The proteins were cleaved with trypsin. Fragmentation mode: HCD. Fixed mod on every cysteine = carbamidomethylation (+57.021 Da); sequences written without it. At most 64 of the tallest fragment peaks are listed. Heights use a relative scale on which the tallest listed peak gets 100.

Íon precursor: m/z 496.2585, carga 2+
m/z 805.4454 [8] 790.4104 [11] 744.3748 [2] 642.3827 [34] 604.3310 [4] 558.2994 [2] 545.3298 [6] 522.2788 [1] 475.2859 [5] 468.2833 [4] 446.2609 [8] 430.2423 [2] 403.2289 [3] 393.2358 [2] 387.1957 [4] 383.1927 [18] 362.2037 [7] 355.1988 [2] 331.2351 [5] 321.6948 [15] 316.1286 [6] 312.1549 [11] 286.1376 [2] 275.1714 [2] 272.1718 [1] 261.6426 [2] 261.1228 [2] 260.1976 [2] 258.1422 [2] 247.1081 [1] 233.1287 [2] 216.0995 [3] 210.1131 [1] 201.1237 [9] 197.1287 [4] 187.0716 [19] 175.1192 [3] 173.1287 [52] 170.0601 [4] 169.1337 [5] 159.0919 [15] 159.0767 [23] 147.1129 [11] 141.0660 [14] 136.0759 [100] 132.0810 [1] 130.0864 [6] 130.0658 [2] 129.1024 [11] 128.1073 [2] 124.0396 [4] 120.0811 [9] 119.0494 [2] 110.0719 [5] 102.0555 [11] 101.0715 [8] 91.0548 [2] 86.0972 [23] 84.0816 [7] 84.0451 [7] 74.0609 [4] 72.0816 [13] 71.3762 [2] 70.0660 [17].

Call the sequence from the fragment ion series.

Taking the precursor at m/z 496.2585 with its charge of 2+, we get a neutral mass of 990.502 Da.

y fragments, read from the C-terminus, starting with one water and one proton (19.018):
y1 147.1129: +128.0951 = K
y2 260.1976: +113.0847 = L/I
y3 331.2351: +71.0375 = A
y4 446.2609: +115.0258 = D
y5 545.3298: +99.0689 = V
y6 642.3827: +97.0529 = P
y7 805.4454: +163.0627 = Y
Subtract the last y ion from the whole peptide (MH+): 186.06 = a gap that may be W, or A + D, or E + G (this step gives no order)

Sequence with mass gaps: [gap 186.06]YPVDALK. Any L could be I.

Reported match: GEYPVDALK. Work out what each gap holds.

Gap 186.06 -> GE (186.064)
Whole peptide: calculated 990.502 Da, measured 990.502.

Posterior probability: 99%
Fragment matches:
| m/z | ion |
|---|---|
| 147.1129 | y_1 |
| 260.1976 | y_2 |
| 331.2351 | y_3 |
| 446.2609 | y_4 |
| 545.3298 | y_5 |
| 642.3827 | y_6 |
| 321.6948 | y_6++ |
| 805.4454 | y_7 |
| 403.2289 | y_7++ |
| 187.0716 | b_2 |
| 129.1024 | y_1-H2O |
| 130.0864 | y_1-NH3 |
| 159.0767 | a_2 |
| 169.1337 | internal-PV-CO |
| 197.1287 | internal-PV |
| 233.1287 | internal-YP-CO |
| 261.1228 | internal-YP |
| 286.1376 | internal-VDA |
| 312.1549 | internal-PVD |
| 383.1927 | internal-PVDA |
| 70.0660 | immonium P |
| 72.0816 | immonium V |
| 84.0451 | immonium E-H2O |
| 84.0816 | immonium K-NH3 |
| 86.0972 | immonium L/I |
| 102.0555 | immonium E |
| 136.0759 | immonium Y |
Apparently also in the isolation window: TVWEISQK/2 at m/z 495.77, with b_2 201.1237, y_2 275.1714, y_3 362.2037, y_4 475.2859, y_5 604.3310, y_6 790.4104